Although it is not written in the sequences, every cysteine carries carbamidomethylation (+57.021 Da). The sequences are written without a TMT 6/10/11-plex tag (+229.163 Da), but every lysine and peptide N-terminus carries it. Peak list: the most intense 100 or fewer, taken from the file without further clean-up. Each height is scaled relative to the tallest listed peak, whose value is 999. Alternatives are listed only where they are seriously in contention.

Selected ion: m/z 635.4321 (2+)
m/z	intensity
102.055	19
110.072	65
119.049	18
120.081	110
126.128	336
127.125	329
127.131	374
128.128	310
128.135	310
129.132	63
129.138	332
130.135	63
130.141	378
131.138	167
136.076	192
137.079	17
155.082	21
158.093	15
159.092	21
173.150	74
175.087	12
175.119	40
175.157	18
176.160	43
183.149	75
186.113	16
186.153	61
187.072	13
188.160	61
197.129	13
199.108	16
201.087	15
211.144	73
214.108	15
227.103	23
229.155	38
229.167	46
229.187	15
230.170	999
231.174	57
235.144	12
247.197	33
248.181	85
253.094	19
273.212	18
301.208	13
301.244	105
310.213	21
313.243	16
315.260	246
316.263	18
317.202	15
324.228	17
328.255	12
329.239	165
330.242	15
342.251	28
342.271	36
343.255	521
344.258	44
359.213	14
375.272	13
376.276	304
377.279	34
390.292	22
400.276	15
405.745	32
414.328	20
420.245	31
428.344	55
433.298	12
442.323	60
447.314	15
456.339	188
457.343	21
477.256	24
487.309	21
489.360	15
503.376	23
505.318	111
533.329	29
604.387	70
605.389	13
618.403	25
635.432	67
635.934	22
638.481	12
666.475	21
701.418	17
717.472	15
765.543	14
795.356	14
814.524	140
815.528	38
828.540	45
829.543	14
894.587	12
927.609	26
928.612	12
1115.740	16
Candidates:
#1 LLPLVEK (confidence 0.99)
Modifications: only the fixed ones | Monoisotopic mass: 1268.8474 Da | Bonds covered: 6 of 6 | Measured neutral mass: 1268.850 Da
Interpreted peaks:
imm. E: 102.055
reporter: 126.128
reporter: 127.125
reporter: 127.131
reporter: 128.128
reporter: 128.135
reporter: 129.132
reporter: 129.138
reporter: 130.135
reporter: 130.141
reporter: 131.138
intact tag: 230.170
intact tag+i: 231.174
internal PLV: 310.213
a1: 315.260
a1+i: 316.263
internal LPL: 324.228
b1: 343.255
b1+i: 344.258
y1: 376.276
y1+i: 377.279
a2: 428.344
b2: 456.339
b2+i: 457.343
y2-H2O: 487.309
y2: 505.318
y3: 604.387
y3+i: 605.389
p^2: 635.432
p^2+i: 635.934
a4: 638.481
b4: 666.475
y4: 717.472
b5: 765.543
y5: 814.524
y5+i: 815.528
b6: 894.587
y6: 927.609
y6+i: 928.612

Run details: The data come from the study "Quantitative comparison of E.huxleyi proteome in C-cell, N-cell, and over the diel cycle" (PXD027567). The analysed material came from Emiliania huxleyi. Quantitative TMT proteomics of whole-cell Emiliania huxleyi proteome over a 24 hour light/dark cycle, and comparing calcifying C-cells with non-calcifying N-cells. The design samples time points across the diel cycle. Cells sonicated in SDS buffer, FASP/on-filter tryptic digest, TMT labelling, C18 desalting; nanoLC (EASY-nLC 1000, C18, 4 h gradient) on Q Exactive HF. The proteins had been digested by trypsin. The instrument in this experiment was Q Exactive HF; ions were fragmented by HCD.